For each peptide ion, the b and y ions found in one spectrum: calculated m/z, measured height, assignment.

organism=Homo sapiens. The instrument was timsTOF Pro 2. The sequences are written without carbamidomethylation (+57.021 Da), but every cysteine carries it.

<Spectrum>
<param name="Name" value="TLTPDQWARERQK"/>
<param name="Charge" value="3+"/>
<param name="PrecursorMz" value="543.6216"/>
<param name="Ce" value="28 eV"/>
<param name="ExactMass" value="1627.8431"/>
<peak_mz>764.405 741.876 716.416 707.863 657.339 656.325 608.813 560.315 551.299 535.275 487.270 431.272 394.230 316.187 275.171 216.140 215.139</peak_mz>
<I>6 2 1 100 80 3 13 2 24 3 4 4 2 6 2 3 6</I>
<ion>"y12^2" "b12^2" "y5" "y11^2" "y10^2" "b6" "y9^2" "y4" "y8^2" "b9^2" "y7^2" "y3" "y6^2" "b3" "y2" "y3^2" "b2"</ion>
</Spectrum>

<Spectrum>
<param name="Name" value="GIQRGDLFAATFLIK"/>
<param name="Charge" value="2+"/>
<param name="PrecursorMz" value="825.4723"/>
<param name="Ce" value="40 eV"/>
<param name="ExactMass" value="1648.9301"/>
<peak_mz>1503.832 1390.748 1277.664 1130.595 1029.548 763.471 740.405 627.321 520.349 455.272 260.197</peak_mz>
<I>30 39 71 7 69 57 43 79 95 71 100</I>
<ion>"b14" "b13" "b12" "b11" "b10" "y7" "b7" "b6" "y4" "b4" "y2"</ion>
</Spectrum>

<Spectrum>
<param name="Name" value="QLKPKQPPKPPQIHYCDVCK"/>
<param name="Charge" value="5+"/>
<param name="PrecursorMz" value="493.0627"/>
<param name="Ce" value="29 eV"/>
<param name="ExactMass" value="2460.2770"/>
<peak_mz>1416.640 1319.587 981.392 869.924 844.333 708.824 681.269 611.771 595.393 521.239 491.199 459.282 406.212 341.138 307.143 298.200</peak_mz>
<I>30 33 42 39 26 70 33 67 38 38 64 22 45 71 57 100</I>
<ion>"y11" "y10" "y7" "y14^2" "y6" "y11^2" "y5" "y9^2" "b5" "y4" "y7^2" "b8^2" "y3" "y5^2" "y2" "b5^2"</ion>
</Spectrum>

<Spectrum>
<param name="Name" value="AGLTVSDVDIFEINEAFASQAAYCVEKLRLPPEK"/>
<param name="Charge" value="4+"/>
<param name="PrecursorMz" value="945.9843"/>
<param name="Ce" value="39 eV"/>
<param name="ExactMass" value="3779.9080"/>
<peak_mz>1603.785 1405.713 1360.699 1332.178 1267.657 1247.615 1211.115 1154.094 1118.573 1089.572 1054.054 980.520 971.504 945.001 901.485 858.420 837.456 743.393 644.325 529.298 442.266 343.198 242.150</peak_mz>
<I>19 32 7 30 31 17 23 35 3 100 38 85 12 38 53 26 36 31 37 33 52 50 7</I>
<ion>"b15" "y24^2" "b13" "y23^2" "y22^2" "b12" "y21^2" "y20^2" "b11" "y19^2" "y18^2" "y17^2" "b10" "y16^2" "y15^2" "b9" "y14^2" "b8" "b7" "b6" "b5" "b4" "b3"</ion>
</Spectrum>

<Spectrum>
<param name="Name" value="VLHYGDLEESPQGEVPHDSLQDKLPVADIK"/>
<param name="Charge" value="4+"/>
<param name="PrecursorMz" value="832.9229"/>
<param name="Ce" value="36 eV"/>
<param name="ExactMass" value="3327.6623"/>
<peak_mz>1368.643 1344.151 1239.731 1223.562 1201.614 1166.048 1143.532 1137.092 1126.647 1093.576 1056.500 1045.050 998.588 981.021 952.510 944.447 927.457 887.989 883.561 838.454 827.391 798.414 777.857 755.466 721.398 713.336 685.330 684.825 642.382 620.796 572.269 570.303 528.753 513.282 442.284 375.224 350.219 260.197</peak_mz>
<I>10 35 21 36 24 25 34 23 11 100 18 33 33 28 47 25 18 33 17 82 34 24 22 28 31 37 48 57 68 49 42 21 46 30 54 30 38 29</I>
<ion>"b12" "b24^2" "y11" "b22^2" "y22^2" "b21^2" "b10" "y21^2" "y10" "y20^2" "b9" "y19^2" "y9" "y18^2" "y17^2" "b17^2" "b8" "y16^2" "y8" "y15^2" "b15^2" "b7" "b14^2" "y7" "y13^2" "b13^2" "b6" "b12^2" "y6" "b11^2" "b10^2" "b5" "b9^2" "b4" "y8^2" "y3" "b3" "y2"</ion>
</Spectrum>

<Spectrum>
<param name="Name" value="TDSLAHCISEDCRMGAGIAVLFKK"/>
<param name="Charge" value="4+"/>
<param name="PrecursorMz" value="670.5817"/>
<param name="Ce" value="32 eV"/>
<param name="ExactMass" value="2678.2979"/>
<peak_mz>1229.510 1203.056 1129.522 1114.483 1072.980 1028.013 1023.445 987.927 985.441 947.997 931.385 902.874 891.456 867.356 847.939 818.550 785.325 783.418 773.325 725.905 705.466 634.429 625.294 535.360 488.235 449.708 422.276 393.166 353.237 317.718 304.114 275.208</peak_mz>
<I>3 29 22 22 46 16 28 20 26 40 63 28 100 35 29 19 29 10 31 78 54 91 15 82 35 27 34 40 35 41 46 61</I>
<ion>"b11" "b22^2" "b21^2" "b10" "b20^2" "y18^2" "b19^2" "b18^2" "b9" "y17^2" "b17^2" "b16^2" "y16^2" "b15^2" "y15^2" "y7" "b7" "y14^2" "b13^2" "y13^2" "y6" "y5" "b6" "y4" "b5" "b8^2" "y3" "b7^2" "y6^2" "y5^2" "b3" "y2"</ion>
</Spectrum>

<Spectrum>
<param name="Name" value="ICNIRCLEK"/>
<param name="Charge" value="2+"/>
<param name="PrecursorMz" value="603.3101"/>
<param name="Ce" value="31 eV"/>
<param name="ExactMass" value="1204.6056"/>
<peak_mz>1092.529 1059.507 932.498 818.455 705.371 549.270 389.239 388.165</peak_mz>
<I>38 100 8 49 71 85 86 53</I>
<ion>"y8" "b8" "y7" "y6" "y5" "y4" "y3" "b3"</ion>
</Spectrum>

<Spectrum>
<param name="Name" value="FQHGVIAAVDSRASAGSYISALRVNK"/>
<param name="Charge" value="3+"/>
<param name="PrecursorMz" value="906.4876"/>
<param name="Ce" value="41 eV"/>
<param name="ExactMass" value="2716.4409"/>
<peak_mz>1221.664 1153.135 1124.624 1075.090 1038.537 1018.548 983.029 947.511 909.450 900.562 897.977 840.463 787.478 753.404 683.378 682.367 629.409 569.283 516.325 470.215 413.193 276.134</peak_mz>
<I>87 74 78 61 44 56 64 6 44 5 11 53 36 50 35 42 32 66 16 39 100 78</I>
<ion>"y24^2" "y23^2" "y22^2" "y21^2" "b10" "y20^2" "y19^2" "y18^2" "b18^2" "y8" "y17^2" "y16^2" "y7" "b7" "y13^2" "b6" "y5" "b5" "y4" "b4" "b3" "b2"</ion>
</Spectrum>

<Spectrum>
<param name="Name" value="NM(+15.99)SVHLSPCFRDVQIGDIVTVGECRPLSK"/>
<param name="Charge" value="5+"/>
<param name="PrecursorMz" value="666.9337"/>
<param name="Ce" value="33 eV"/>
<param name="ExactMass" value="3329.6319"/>
<peak_mz>1146.594 1045.546 1043.496 986.954 946.477 929.440 900.930 889.456 844.388 822.443 785.361 780.358 765.901 760.413 737.390 730.824 698.329 679.877 623.335 573.800 523.277 473.742 380.710 234.145</peak_mz>
<I>20 18 64 51 62 30 54 49 74 51 72 40 54 34 34 30 32 46 54 92 65 100 56 74</I>
<ion>"y10" "y9" "b18^2" "b17^2" "y8" "b16^2" "b15^2" "y7" "b14^2" "y15^2" "b7" "b13^2" "y14^2" "y6" "y13^2" "b12^2" "b6" "y12^2" "y11^2" "y10^2" "y9^2" "y8^2" "y6^2" "y2"</ion>
</Spectrum>

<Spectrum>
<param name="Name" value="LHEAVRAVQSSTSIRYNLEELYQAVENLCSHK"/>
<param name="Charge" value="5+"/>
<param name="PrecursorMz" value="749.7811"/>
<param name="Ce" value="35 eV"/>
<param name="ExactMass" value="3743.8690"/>
<peak_mz>1280.661 1199.130 1185.568 1142.588 1091.596 1057.510 1013.545 986.472 957.003 887.404 860.404 758.361 644.318 589.817 546.301 531.234 529.258 502.785 493.740 451.230 444.206 379.684 251.150</peak_mz>
<I>45 31 64 32 37 45 33 39 5 53 62 100 90 56 77 54 56 59 72 44 82 53 35</I>
<ion>"b22^2" "b21^2" "y10" "b20^2" "b10" "y9" "b18^2" "y8" "b17^2" "y7" "y14^2" "y6" "y5" "b11^2" "b10^2" "y4" "y9^2" "b9^2" "y8^2" "b4" "y7^2" "y6^2" "b2"</ion>
</Spectrum>

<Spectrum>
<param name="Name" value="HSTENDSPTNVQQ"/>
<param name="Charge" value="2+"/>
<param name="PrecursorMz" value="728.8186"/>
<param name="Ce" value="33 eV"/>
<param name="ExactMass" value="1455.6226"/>
<peak_mz>1310.561 1182.502 1083.434 969.391 771.290 686.347 684.258</peak_mz>
<I>56 89 35 46 98 100 74</I>
<ion>"b12" "b11" "b10" "b9" "b7" "y6" "b6"</ion>
</Spectrum>

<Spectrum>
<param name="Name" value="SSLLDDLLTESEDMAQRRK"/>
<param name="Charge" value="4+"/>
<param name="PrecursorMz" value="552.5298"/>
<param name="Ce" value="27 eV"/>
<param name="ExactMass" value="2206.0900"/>
<peak_mz>960.478 903.936 789.451 744.377 732.367 675.825 631.293 625.301 560.780 517.264 516.266 452.743 395.229</peak_mz>
<I>48 56 50 41 61 100 85 79 59 30 44 62 59</I>
<ion>"y16^2" "y15^2" "y6" "b7" "y12^2" "y11^2" "b6" "y10^2" "y9^2" "y8^2" "b5" "y7^2" "y6^2"</ion>
</Spectrum>

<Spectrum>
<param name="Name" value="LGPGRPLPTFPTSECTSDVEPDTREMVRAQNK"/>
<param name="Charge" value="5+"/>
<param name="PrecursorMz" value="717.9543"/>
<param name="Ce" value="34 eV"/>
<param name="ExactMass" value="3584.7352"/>
<peak_mz>1036.594 937.955 894.439 889.525 836.925 787.391 722.870 691.425 674.344 617.851 616.830 567.327 566.306 518.801 445.266</peak_mz>
<I>38 51 64 93 53 100 72 57 55 81 76 69 64 69 64</I>
<ion>"b10" "y16^2" "y15^2" "b9" "y14^2" "y13^2" "y12^2" "b7" "y11^2" "b12^2" "y10^2" "b11^2" "y9^2" "b10^2" "b9^2"</ion>
</Spectrum>

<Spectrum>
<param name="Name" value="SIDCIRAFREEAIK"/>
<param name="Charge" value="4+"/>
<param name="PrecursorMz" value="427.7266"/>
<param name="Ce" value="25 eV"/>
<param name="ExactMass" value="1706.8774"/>
<peak_mz>754.388 745.420 745.366 724.851 696.874 689.333 624.811 616.859 589.319 589.265 560.317 482.267 460.277 331.234 316.150 147.113</peak_mz>
<I>80 39 35 40 39 32 81 37 48 100 42 46 37 16 30 3</I>
<ion>"y12^2" "y6" "b6" "b12^2" "y11^2" "b11^2" "b10^2" "y10^2" "y5" "b5" "y9^2" "y8^2" "y4" "y3" "b3" "y1"</ion>
</Spectrum>